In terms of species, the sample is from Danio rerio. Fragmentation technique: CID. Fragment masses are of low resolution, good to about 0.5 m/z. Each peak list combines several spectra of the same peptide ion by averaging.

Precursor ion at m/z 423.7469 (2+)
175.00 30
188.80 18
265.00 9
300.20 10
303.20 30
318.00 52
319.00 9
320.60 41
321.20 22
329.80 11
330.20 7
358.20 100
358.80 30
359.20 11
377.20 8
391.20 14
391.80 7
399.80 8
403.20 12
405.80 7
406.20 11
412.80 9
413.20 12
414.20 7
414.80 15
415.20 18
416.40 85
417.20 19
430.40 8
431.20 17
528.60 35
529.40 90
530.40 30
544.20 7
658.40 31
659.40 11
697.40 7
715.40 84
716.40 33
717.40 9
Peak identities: 175.00 [y1], 303.20 [y2], 416.40 [y3], 529.40 [y4], 658.40 [y5], 329.80 [y5^2], 715.40 [y6], 358.20 [y6^2], 318.00 [b3], 431.20 [b4], 544.20 [b5], 697.40 [y6-H2O], 413.20 [b4-H2O], 403.20 [a4], 414.80 [precursor-H2O^2], 417.20 [y3 iso1], 530.40 [y4 iso1], 659.40 [y5 iso1], 716.40 [y6 iso1]
Sequence: MGEIIKR, near certain, 99%
Intensity explained: 69%